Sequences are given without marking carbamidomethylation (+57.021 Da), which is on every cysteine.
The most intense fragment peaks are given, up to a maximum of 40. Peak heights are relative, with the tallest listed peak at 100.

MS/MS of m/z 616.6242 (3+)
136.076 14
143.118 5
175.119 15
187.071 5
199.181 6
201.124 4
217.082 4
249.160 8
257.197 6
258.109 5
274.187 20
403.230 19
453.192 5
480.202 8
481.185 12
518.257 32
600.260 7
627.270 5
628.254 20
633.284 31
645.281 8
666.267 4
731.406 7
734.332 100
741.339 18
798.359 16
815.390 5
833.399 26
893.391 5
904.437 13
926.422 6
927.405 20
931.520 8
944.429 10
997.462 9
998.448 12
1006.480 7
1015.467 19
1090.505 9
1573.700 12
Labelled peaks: 175.119 is y1 | 187.071 is internal GE | 201.124 is internal VT | 217.082 is internal TD | 258.109 is internal GEA | 274.187 is y2 | 403.230 is y3 | 480.202 is b4-H2O | 481.185 is b4-NH3 | 518.257 is y4 | 627.270 is b5-H2O | 628.254 is b5-NH3 | 633.284 is y5 | 645.281 is b5 | 734.332 is y6 | 741.339 is b6-NH3 | 798.359 is b7-NH3 | 815.390 is b7 | 833.399 is y7 | 904.437 is y8 | 926.422 is b8-H2O | 927.405 is b8-NH3 | 944.429 is b8 | 997.462 is b9-H2O | 998.448 is b9-NH3 | 1015.467 is b9 | 1090.505 is y10
Candidates: {"QTMHFLGEAVTDDEVR": "very high"}
Modified residues: none | Elemental formula: C78H122N22O28S | Calculated mass: 1846.8520 Da | Error: -0.6 ppm | Bonds covered: 11 of 15 | Protein: Calmodulin (A0A3Q0KM81) | Residues: 112-127 | Neutral mass: 1846.851 Da

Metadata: The material is from Schistosoma mansoni. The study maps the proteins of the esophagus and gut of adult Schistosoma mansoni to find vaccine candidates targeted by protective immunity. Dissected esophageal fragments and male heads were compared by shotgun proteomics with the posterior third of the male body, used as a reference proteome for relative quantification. Recorded for this sample: material: esophageal fragment; time: adult, 45 days after mouse infection. Digestion protease: trypsin.